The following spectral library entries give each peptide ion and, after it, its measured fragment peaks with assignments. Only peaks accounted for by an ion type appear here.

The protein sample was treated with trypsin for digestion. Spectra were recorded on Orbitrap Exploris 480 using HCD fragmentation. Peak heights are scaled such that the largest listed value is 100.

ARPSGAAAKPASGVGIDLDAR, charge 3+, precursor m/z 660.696
<141.10, 10> "int PA-CO" / <169.10, 17> "int PA" / <175.12, 6> "y1+" / <200.14, 9> "int AK" / <211.12, 11> "b2-NH3+" / <228.15, 10> "b2+" / <246.16, 74> "y2+" / <256.13, 8> "int PAS" /
<313.15, 8> "int PSGA" / <405.73, 3> "b9++" / <412.22, 12> "int PASGV" / <454.26, 19> "b10++" / <469.25, 4> "b5+" / <474.27, 16> "y4+" / <489.78, 13> "b11++" / <524.29, 4> "b12-H2O++" /
<533.30, 6> "b12++" / <540.30, 10> "b6+" / <561.81, 7> "b13++" / <576.81, 9> "y12-H2O++" / <583.33, 10> "a7+" / <585.81, 51> "y12++" / <589.30, 12> "y5+" / <611.33, 37> "b7+" /
<639.85, 5> "b15++" / <649.87, 6> "y13++" / <650.37, 7> "y13++ isotope" / <654.37, 22> "a8+" / <654.70, 6> "precursor-H2O+++" / <682.37, 74> "b8+" / <696.39, 4> "b16++" / <702.39, 7> "y6+" /
<753.91, 11> "b17++" / <759.40, 64> "y7+" / <810.46, 100> "b9+" / <858.48, 10> "y8+" / <867.97, 26> "b19++" / <876.98, 6> "y19++" / <915.50, 26> "y9+" / <1002.53, 42> "y10+" /
<1073.57, 23> "y11+" / <1170.62, 62> "y12+"
Assignment confidence: very strong

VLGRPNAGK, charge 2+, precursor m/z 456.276
<129.10, 38> "y1-H2O+" / <130.09, 13> "y1-NH3+" / <147.11, 18> "y1+" / <185.17, 50> "a2+" / <186.13, 6> "y2-H2O+" / <204.14, 19> "y2+" / <212.10, 13> "int PN" / <213.16, 8> "b2+" /
<350.20, 4> "y7++" / <406.74, 33> "y8++" / <426.29, 5> "b4+" / <447.76, 5> "precursor-NH3++" / <486.27, 8> "y5+" / <637.38, 6> "b6+" / <682.37, 17> "y7-NH3+" / <699.39, 100> "y7+" /
<708.42, 10> "b7+" / <765.44, 24> "b8+" / <795.46, 9> "y8-NH3+" / <812.48, 55> "y8+"
Assignment confidence: very strong

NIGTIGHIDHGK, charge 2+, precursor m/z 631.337
<110.07, 8> "imm. H" / <129.10, 15> "y1-H2O+" / <147.11, 5> "y1+" / <186.13, 3> "y2-H2O+" / <195.09, 4> "int GH" / <200.14, 100> "a2+" / <204.14, 12> "y2+" / <228.14, 29> "b2+" /
<285.16, 8> "b3+" / <323.18, 2> "y3-H2O+" / <341.19, 25> "y3+" / <368.19, 9> "b4-H2O+" / <382.19, 3> "y7++" / <386.21, 8> "b4+" / <423.20, 4> "int GHID" / <438.74, 3> "y8++" /
<456.22, 13> "y4+" / <489.26, 3> "y9++" / <508.77, 12> "y10-H2O++" / <509.26, 5> "y10-NH3++" / <517.78, 29> "y10++" / <565.31, 7> "y11-H2O++" / <569.31, 10> "y5+" / <574.31, 11> "y11++" /
<622.34, 12> "precursor-H2O++" / <622.83, 14> "precursor-NH3++" / <693.38, 3> "b7+" / <706.37, 12> "y6+" / <745.38, 5> "y7-H2O+" / <763.39, 41> "y7+" / <858.46, 4> "y8-H2O+" / <876.47, 20> "y8+" /
<921.48, 7> "b9+" / <977.52, 12> "y9+" / <1016.54, 16> "y10-H2O+" / <1034.54, 85> "y10+" / <1058.55, 3> "b10+"
Assignment confidence: very strong

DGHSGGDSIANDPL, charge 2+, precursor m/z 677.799
<185.09, 3> "int DP-CO" / <213.09, 5> "int DP" / <229.15, 100> "y2+" / <301.11, 6> "int AND" / <310.11, 6> "b3+" / <344.18, 12> "y3+" / <397.15, 5> "b4+" / <454.17, 3> "b5+" /
<511.19, 3> "b6+" / <554.71, 2> "b12-H2O++" / <563.72, 3> "b12++" / <626.22, 10> "b7+" / <695.24, 9> "b8-H2O+" / <713.25, 18> "b8+" / <798.34, 6> "a9+" / <808.32, 18> "b9-H2O+" /
<826.33, 16> "b9+" / <879.35, 4> "b10-H2O+" / <897.37, 16> "b10+" / <1011.42, 13> "b11+" / <1108.43, 7> "b12-H2O+" / <1109.42, 11> "b12-NH3+" / <1126.44, 43> "b12+"
Assignment confidence: very strong